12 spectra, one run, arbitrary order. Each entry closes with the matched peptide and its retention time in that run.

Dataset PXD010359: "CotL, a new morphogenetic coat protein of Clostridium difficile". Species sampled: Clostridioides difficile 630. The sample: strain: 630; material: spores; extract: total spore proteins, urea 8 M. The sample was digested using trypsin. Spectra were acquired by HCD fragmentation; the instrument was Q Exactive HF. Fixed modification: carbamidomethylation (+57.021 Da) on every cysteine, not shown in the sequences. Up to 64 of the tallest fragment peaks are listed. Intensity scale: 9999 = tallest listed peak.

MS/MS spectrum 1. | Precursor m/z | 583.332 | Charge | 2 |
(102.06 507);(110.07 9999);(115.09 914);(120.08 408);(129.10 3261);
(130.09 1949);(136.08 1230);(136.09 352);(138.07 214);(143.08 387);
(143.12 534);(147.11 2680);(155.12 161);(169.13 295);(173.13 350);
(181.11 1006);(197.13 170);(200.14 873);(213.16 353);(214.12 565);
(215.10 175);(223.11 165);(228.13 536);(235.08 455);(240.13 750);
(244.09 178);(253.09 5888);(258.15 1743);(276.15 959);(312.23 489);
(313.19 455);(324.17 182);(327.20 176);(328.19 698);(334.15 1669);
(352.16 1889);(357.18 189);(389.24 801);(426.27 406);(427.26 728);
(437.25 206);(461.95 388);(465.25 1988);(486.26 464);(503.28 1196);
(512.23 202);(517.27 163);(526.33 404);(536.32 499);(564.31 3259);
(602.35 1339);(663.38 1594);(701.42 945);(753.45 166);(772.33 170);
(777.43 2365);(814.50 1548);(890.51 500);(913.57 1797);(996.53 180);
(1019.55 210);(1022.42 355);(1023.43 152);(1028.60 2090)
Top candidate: HDVLVVNLEK (99%)
Identified fragments:
mz,ion
110.07,H immonium
253.09,b2
129.10,y1-H2O
564.31,b5
147.11,y1
777.43,b7
1028.60,y9
465.25,b4
130.09,y1-NH3
352.16,b3
913.57,y8
258.15,y2-H2O
334.15,b3-H2O
663.38,b6
814.50,y7
602.35,y5
503.28,y4
276.15,y2
701.42,y6
200.14,int NL-CO
389.24,y3
427.26,int DVLV
328.19,int DVL
214.12,int VN
228.13,int NL
102.06,E immonium
890.51,b8
536.32,a5
312.23,int VLV
486.26,y4-NH3
235.08,b2-H2O
313.19,int VVN
426.27,int LVVN
213.16,int VL
1019.55,b9
437.25,b8-NH3^2
357.18,int NLE
324.17,a3
327.20,int VNL
215.10,int DV
tR = 50.2 min

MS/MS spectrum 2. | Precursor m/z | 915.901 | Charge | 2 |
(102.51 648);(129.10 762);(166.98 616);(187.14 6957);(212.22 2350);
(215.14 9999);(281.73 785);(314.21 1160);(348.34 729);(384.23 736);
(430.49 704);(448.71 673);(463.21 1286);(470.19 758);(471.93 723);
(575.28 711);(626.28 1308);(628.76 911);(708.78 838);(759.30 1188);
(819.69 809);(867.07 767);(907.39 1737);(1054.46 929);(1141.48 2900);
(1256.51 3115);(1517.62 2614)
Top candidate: TLVTCDSFGSHYSNDK (99%)
Identified fragments:
mz,ion
215.14,b2
187.14,a2
1256.51,y11
1141.48,y10
1517.62,y13
907.39,y8
626.28,y5
463.21,y4
759.30,y13^2
314.21,b3
1054.46,y9
628.76,y11^2
708.78,y12^2
129.10,y1-H2O
575.28,b5
tR = 38.5 min

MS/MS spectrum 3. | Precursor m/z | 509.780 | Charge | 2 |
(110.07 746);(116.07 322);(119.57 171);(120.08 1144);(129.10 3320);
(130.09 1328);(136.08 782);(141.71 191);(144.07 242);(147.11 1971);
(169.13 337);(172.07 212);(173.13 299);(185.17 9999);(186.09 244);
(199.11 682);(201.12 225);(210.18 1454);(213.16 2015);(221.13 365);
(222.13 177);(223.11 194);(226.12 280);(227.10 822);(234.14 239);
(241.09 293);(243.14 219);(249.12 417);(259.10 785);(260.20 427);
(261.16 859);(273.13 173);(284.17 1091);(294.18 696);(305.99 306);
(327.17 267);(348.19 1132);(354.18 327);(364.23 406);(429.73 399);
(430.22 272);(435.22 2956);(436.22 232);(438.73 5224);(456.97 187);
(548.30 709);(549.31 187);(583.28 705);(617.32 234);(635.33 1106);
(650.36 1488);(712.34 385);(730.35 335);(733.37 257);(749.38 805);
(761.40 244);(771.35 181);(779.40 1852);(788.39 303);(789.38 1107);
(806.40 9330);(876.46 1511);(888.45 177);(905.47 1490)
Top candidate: LVGNSISSNK (99%)
Identified fragments:
mz,ion
185.17,a2
806.40,y8
129.10,y1-H2O
435.22,y4
213.16,b2
147.11,y1
905.47,y9
130.09,y1-NH3
348.19,y3
789.38,y8-NH3
635.33,y6
261.16,y2
749.38,y7
259.10,int GNS
548.30,y5
788.39,y8-H2O
173.13,int SI-CO
241.09,int GNS-H2O
617.32,y6-H2O
201.12,int SI
243.14,y2-H2O
172.07,int GN
888.45,y9-NH3
tR = 21.6 min

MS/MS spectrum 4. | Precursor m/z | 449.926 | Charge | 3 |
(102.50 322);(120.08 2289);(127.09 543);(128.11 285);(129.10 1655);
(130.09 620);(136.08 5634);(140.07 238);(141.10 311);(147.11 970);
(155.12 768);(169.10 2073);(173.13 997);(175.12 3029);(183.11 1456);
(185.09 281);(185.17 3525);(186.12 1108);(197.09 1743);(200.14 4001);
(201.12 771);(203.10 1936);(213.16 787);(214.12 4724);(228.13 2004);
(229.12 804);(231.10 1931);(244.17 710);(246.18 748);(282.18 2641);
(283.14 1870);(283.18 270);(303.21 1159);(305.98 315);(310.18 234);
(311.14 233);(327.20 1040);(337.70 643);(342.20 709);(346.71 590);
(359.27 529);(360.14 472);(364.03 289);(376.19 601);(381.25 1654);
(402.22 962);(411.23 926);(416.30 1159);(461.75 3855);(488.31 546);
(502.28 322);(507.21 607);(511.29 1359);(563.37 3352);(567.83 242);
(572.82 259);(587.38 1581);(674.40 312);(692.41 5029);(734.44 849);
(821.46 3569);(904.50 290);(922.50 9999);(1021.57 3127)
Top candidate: VNLVTEEFIKR (99%)
Identified fragments:
mz,ion
922.50,y7
692.41,y5
214.12,b2
200.14,y3-NH3^2
461.75,y7^2
821.46,y6
185.17,int LV-CO
563.37,y4
1021.57,y8
175.12,y1
282.18,y4^2
120.08,F immonium
228.13,int NL
203.10,int TE-CO
231.10,int TE
197.09,b2-NH3
183.11,int VT-H2O
511.29,y8^2
303.21,y2
416.30,y3
186.12,a2
327.20,b3
173.13,int VT-CO
402.22,y6-H2O^2
411.23,y6^2
213.16,int LV
201.12,int VT
337.70,y5-H2O^2
507.21,int TEEF
346.71,y5^2
360.14,int TEE
502.28,y8-H2O^2
674.40,y5-H2O
904.50,y7-H2O
567.83,y9^2
310.18,b3-NH3
Apparently also in the isolation window: YFVEIVK, charge 2, m/z 449.26; its peaks: y1 147.11, y2 246.18, b2 311.14, y3 359.27, y4 488.31, y5 587.38, y6 734.44
tR = 58.8 min

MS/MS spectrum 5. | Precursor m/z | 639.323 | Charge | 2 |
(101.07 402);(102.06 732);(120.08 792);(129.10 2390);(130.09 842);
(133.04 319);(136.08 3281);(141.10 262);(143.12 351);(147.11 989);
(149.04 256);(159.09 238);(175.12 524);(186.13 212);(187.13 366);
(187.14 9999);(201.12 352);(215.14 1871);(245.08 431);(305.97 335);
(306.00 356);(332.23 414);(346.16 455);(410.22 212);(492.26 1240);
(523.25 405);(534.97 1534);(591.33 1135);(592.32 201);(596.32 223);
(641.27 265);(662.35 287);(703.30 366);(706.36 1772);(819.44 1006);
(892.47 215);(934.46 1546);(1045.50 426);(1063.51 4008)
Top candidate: TIEDIDVCGKK (99%)
Identified fragments:
mz,ion
187.14,a2
1063.51,y9
129.10,y1-H2O
215.14,b2
706.36,y6
934.46,y8
492.26,y4
591.33,y5
819.44,y7
147.11,y1
130.09,y1-NH3
102.06,E immonium
346.16,int CGK
245.08,int ED
1045.50,y9-H2O
332.23,y3
523.25,y9-H2O^2
133.04,C(cam) immonium
186.13,int GK
410.22,y7^2
tR = 32.4 min

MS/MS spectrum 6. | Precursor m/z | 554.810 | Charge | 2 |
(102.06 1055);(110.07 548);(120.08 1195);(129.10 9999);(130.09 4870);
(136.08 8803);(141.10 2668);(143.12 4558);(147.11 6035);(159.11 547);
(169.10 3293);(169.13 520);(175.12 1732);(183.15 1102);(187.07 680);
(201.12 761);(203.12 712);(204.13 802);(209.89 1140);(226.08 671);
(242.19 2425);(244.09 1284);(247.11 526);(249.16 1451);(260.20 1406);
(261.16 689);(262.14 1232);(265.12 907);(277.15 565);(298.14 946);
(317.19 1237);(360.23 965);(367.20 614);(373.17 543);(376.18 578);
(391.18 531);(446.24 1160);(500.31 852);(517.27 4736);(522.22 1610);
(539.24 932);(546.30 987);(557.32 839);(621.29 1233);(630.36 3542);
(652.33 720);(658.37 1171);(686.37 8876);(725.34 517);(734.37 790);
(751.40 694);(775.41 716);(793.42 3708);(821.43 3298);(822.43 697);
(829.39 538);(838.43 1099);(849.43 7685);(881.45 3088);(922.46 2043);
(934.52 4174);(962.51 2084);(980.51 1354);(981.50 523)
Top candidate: KVFIVMEDK (90%)
Identified fragments:
mz,ion
129.10,y1-H2O
147.11,y1
130.09,y1-NH3
881.45,y7
962.51,b8
522.22,y4
980.51,y8
621.29,y5
262.14,y2
120.08,F immonium
102.06,E immonium
546.30,p-NH3^2
360.23,int VFI
734.37,y6
373.17,y3-H2O
391.18,y3
tR = 43.5 min

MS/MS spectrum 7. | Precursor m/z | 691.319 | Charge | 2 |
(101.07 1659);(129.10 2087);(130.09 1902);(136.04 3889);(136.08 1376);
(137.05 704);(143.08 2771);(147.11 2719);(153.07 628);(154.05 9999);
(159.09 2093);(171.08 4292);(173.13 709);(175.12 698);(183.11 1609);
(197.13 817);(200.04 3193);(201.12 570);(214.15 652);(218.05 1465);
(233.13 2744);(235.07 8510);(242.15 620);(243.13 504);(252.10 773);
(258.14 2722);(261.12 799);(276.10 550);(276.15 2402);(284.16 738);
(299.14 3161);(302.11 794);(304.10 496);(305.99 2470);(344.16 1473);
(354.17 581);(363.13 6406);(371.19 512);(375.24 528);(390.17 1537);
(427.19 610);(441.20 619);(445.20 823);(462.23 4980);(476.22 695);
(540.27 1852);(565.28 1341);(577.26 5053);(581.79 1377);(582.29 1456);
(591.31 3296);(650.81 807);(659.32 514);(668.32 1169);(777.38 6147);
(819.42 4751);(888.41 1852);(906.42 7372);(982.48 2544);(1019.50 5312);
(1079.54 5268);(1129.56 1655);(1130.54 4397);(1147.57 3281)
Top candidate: SM(+15.99)QLESIDWEK (99%)
Identified fragments:
mz,ion
235.07,b2
906.42,y7
363.13,b3
777.38,y6
1019.50,y8
577.26,y4
462.23,y3
1130.54,y9-NH3
171.08,b2-CH4SO
1147.57,y9
299.14,b3-CH4SO
258.14,y2-H2O
147.11,y1
276.15,y2
159.09,W immonium
129.10,y1-H2O
130.09,y1-NH3
888.41,y7-H2O
101.07,Q immonium
1129.56,y9-H2O
565.28,y9-H2O^2
445.20,y7-NH3^2
302.11,int DW
476.22,b4
214.15,int QL-CO
242.15,int QL
276.10,int M(+15.99)Q
659.32,p-CH4SO^2
371.19,int QLE
243.13,int LE
Apparently also in the isolation window: ISTPYEVSEISR, charge 2, m/z 690.85; its peaks: y1 175.12, b2 201.12, y3 375.24, y5 591.31, y7 819.42, y8 982.48, y9 1079.54
tR = 53.7 min

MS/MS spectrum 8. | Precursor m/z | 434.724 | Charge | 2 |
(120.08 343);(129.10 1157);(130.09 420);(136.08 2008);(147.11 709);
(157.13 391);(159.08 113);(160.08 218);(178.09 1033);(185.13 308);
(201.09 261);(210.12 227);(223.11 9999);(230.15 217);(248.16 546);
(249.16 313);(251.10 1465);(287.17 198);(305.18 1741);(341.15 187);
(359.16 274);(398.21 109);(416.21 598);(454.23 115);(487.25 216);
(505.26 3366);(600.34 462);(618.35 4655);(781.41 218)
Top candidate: SYIAEGTK (99%)
Identified fragments:
mz,ion
223.11,a2
618.35,y6
505.26,y5
136.08,Y immonium
305.18,y3
251.10,b2
129.10,y1-H2O
147.11,y1
416.21,y4-H2O
248.16,y2
600.34,y6-H2O
130.09,y1-NH3
157.13,int IA-CO
185.13,int IA
359.16,int AEGT
201.09,int AE
781.41,y7
230.15,y2-H2O
487.25,y5-H2O
287.17,y3-H2O
159.08,int GT
tR = 20.6 min

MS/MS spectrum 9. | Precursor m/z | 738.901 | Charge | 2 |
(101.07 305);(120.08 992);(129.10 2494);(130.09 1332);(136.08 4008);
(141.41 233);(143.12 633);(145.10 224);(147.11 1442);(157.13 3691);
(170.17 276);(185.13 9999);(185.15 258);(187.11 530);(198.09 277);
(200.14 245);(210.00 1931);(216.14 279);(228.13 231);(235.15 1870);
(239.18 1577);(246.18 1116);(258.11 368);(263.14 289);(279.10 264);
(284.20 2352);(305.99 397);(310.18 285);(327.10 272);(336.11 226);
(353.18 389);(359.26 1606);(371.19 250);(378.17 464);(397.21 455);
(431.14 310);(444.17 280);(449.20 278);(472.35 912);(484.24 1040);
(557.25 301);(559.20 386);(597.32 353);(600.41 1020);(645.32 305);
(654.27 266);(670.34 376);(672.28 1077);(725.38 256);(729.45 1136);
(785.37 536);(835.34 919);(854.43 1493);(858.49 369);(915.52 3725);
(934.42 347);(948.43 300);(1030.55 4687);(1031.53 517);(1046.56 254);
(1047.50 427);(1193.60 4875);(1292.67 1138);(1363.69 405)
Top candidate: IAVYDGEEQILVK (99%)
Identified fragments:
mz,ion
185.13,b2
1193.60,y10
1030.55,y9
136.08,Y immonium
915.52,y8
157.13,a2
129.10,y1-H2O
284.20,b3
235.15,int VY-CO
359.26,y3
147.11,y1
130.09,y1-NH3
1292.67,y11
729.45,y6
246.18,y2
600.41,y5
472.35,y4
378.17,int VYD
1363.69,y12
858.49,y7
258.11,int EQ
431.14,int DGEE
101.07,Q immonium
263.14,int VY
444.17,int GEEQ
449.20,int AVYD
279.10,int YD
Apparently also in the isolation window: SKELTTEIDNNIEQISSYK, charge 3, m/z 738.04; its peaks: b2 216.14, y2 310.18, y3 397.21, y4 484.24, y5 597.32, y7 854.43
tR = 65.6 min

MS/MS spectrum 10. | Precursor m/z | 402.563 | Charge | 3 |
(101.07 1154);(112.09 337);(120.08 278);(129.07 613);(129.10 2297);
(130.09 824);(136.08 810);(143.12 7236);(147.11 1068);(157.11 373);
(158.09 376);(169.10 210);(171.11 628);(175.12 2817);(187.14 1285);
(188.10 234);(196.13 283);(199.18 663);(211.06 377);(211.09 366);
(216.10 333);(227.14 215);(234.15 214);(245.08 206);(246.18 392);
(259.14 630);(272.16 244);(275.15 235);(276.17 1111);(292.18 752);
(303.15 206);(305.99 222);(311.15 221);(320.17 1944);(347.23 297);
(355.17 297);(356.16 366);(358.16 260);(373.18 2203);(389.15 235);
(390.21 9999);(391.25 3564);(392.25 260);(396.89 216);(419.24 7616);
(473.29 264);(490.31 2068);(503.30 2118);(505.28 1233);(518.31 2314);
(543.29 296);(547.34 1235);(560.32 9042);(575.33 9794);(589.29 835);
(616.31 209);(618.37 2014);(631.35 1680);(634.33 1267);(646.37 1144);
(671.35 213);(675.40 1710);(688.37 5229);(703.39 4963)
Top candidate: RYVVGAGINTR (99%)
Identified fragments:
mz,ion
390.21,y3
575.33,b5
560.32,y5
419.24,b3
143.12,int GI-CO
688.37,y7
703.39,b7
391.25,a3
175.12,y1
518.31,b4
373.18,y3-NH3
503.30,y4
490.31,a4
618.37,a6
320.17,b2
675.40,a7
631.35,y6
547.34,a5
101.07,int GA-CO
646.37,b6
276.17,y2
136.08,Y immonium
292.18,a2
259.14,y2-NH3
171.11,int GI
129.07,int GA
158.09,y1-NH3
157.11,y1-H2O
112.09,R-NH3 immonium
216.10,int NT
543.29,y5-NH3
188.10,int NT-CO
396.89,p-NH3^3
671.35,y7-NH3
303.15,b2-NH3
tR = 29.7 min

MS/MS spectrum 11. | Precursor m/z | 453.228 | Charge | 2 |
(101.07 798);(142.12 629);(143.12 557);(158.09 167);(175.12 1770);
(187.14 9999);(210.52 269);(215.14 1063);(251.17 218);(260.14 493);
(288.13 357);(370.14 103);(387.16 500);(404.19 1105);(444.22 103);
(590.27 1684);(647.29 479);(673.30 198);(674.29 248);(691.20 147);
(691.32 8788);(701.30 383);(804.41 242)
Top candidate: TITWNDR (99%)
Identified fragments:
mz,ion
187.14,a2
691.32,y5
175.12,y1
590.27,y4
404.19,y3
215.14,b2
387.16,y3-NH3
260.14,int TW-CO
288.13,int TW
674.29,y5-NH3
804.41,y6
673.30,y5-H2O
158.09,y1-NH3
444.22,p-H2O^2
tR = 33.4 min

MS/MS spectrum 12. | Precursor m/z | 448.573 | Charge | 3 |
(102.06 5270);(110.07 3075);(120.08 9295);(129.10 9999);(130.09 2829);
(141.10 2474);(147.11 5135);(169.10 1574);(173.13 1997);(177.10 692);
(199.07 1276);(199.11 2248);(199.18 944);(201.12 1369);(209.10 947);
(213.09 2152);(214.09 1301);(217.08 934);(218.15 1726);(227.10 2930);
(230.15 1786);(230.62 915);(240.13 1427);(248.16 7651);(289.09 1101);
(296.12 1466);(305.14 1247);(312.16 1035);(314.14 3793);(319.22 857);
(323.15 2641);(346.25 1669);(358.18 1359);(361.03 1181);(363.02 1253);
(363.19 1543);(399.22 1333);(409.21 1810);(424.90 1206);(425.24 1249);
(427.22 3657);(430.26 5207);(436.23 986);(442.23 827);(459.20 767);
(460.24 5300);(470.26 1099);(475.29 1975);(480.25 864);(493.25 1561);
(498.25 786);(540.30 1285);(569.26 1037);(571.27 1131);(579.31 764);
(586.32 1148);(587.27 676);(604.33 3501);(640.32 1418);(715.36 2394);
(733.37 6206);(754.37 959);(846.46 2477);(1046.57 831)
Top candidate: APESLIEEEKAK (99%)
Identified fragments:
mz,ion
129.10,y1-H2O
733.37,y6
102.06,E immonium
147.11,y1
314.14,int PES
427.22,int PESL
604.33,y5
130.09,y1-NH3
846.46,y7
141.10,a2
715.36,y6-H2O
475.29,y4
218.15,y2
346.25,y3
169.10,b2
296.12,int PES-H2O
201.12,y2-NH3
358.18,y6-H2O^2
540.30,int PESLI
425.24,y11^3 iso1
424.90,y11^3
586.32,y5-H2O
470.26,a5
480.25,b5-H2O
1046.57,y9
498.25,b5
579.31,y10-H2O^2
tR = 30.3 min